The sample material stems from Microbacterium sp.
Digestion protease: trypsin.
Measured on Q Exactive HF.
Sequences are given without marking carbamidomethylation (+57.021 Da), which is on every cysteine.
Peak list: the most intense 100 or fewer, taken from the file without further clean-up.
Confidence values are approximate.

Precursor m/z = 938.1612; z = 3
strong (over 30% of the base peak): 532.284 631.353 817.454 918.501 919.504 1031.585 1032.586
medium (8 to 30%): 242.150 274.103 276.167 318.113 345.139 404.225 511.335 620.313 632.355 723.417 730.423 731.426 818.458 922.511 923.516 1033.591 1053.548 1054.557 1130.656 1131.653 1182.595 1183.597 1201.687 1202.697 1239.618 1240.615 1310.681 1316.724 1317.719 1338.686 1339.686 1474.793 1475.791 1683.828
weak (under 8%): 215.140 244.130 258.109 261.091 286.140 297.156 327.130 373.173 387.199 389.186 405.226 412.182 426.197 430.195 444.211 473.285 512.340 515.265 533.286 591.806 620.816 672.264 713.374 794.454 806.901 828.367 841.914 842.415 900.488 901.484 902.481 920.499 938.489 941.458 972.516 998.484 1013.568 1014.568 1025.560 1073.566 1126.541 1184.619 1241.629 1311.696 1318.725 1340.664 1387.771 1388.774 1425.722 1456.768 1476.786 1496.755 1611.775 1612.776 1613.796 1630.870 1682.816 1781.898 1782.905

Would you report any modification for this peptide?
Modifications to report: none.

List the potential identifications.
  LQLRPDAQMEGVSADAVLTSVVQQTR (99%)

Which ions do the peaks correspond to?
mz,ion
276.167,y2
404.225,y3
532.284,y4
631.353,y5
730.423,y6
817.454,y7
918.501,y8
1031.585,y9
1130.656,y10
1201.687,y11
1316.724,y12
1474.793,y14
1630.870,y16
242.150,b2
511.335,b4
723.417,b6
794.454,b7
922.511,b8
1053.548,b9
1182.595,b10
591.806,b10++
1239.618,b11
620.313,b11++
1338.686,b12
1425.722,b13
1496.755,b14
1611.775,b15
1682.816,b16
841.914,b16++
1781.898,b17
387.199,y3-NH3
900.488,y8-H2O
901.484,y8-NH3
1013.568,y9-H2O
1456.768,y14-H2O
1310.681,b25-H2O++
1025.560,a9
215.140,int LT
244.130,int GVS
258.109,int ADA
261.091,int ME
274.103,int SAD
286.140,int EGV
318.113,int MEG
345.139,int SADA
373.173,int EGVS
412.182,int PDAQ
672.264,int PDAQME
405.226,y3 isotope
512.340,b4 isotope
533.286,y4 isotope
620.816,b11++ isotope
632.355,y5 isotope
731.426,y6 isotope
818.458,y7 isotope
842.415,b16++ isotope
902.481,y8-NH3 isotope
919.504,y8 isotope
920.499,y8 2nd isotope
923.516,b8 isotope
1014.568,y9-H2O isotope
1032.586,y9 isotope
1033.591,y9 2nd isotope
1054.557,b9 isotope
1131.653,y10 isotope
1183.597,b10 isotope
1202.697,y11 isotope
1240.615,b11 isotope
1241.629,b11 2nd isotope
1317.719,y12 isotope
1318.725,y12 2nd isotope
1339.686,b12 isotope
1475.791,y14 isotope
1476.786,y14 2nd isotope
1612.776,b15 isotope
1683.828,b16 isotope
1782.905,b17 isotope